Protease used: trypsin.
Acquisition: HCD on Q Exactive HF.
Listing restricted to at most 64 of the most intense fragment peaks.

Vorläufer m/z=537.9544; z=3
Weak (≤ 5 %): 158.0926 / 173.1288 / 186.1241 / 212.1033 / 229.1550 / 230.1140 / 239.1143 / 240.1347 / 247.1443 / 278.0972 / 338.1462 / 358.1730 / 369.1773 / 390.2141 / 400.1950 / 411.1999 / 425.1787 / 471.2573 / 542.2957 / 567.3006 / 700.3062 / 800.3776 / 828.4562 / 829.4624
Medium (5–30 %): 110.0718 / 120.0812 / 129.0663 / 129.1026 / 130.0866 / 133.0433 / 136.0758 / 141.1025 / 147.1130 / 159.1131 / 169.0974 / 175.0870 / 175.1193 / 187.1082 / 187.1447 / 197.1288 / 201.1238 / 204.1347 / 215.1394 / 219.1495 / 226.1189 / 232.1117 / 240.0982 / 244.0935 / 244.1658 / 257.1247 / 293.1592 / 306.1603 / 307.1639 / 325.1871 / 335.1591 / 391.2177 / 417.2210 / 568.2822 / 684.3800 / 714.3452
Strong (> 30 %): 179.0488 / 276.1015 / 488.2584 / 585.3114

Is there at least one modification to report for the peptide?
No.

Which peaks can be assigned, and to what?
175.1193 y1+, 417.2210 y4+, 488.2584 y5+, 585.3114 y6+, 293.1592 y6++, 684.3800 y7+, 215.1394 b2+, 471.2573 b4+, 542.2957 b5+, 714.3452 b7+, 158.0926 y1-NH3+, 400.1950 y4-NH3+, 568.2822 y6-NH3+, 197.1288 b2-H2O+, 325.1871 b3-H2O+, 187.1447 a2+, 226.1189 int(PAG), 244.0935 int(AGD), 257.1247 int(QAG), 358.1730 int(TQQ), 411.1999 int(PAGGQ)

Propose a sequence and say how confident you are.
LTQQAGDLTVPAGGQR, 0.99

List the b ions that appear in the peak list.
b2, b4, b5 and b7.